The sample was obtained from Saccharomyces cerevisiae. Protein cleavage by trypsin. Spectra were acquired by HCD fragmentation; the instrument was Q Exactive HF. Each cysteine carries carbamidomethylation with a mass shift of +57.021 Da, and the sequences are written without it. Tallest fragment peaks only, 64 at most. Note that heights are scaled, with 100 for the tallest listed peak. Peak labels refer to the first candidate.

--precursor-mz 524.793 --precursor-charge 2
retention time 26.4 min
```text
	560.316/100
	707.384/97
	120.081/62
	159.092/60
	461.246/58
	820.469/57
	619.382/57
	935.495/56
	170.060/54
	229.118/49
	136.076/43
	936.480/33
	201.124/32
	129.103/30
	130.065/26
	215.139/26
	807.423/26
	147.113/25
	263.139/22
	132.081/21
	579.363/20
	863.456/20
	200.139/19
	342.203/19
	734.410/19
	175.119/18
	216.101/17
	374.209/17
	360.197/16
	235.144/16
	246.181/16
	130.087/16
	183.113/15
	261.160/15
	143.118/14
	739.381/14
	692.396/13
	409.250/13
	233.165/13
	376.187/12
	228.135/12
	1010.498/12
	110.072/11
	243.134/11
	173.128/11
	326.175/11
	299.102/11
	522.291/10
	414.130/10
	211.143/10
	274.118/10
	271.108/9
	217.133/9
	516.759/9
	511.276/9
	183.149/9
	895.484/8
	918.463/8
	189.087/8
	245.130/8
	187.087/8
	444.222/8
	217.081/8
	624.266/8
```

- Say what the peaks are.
  175.12  y1 +R
360.20  y3 +GQ
461.25  y4 +T
560.32  y5 +V
707.38  y6 +F
820.47  y7 +L
935.50  y8 +D
229.12  b2 +ID
342.20  b3 +L
444.22  y4-NH3
918.46  y8-NH3
201.12  a2
376.19  DLF internal
120.08  imm F

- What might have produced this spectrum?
  IDLFVTGQR - high

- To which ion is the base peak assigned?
  The ion observed at m/z 560.316 is y5. It represents the last 5 residues (VTGQR), charge 1+.

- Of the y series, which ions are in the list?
  y1, y3, y4, y5, y6, y7 and y8.

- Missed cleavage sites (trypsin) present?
  No site was missed.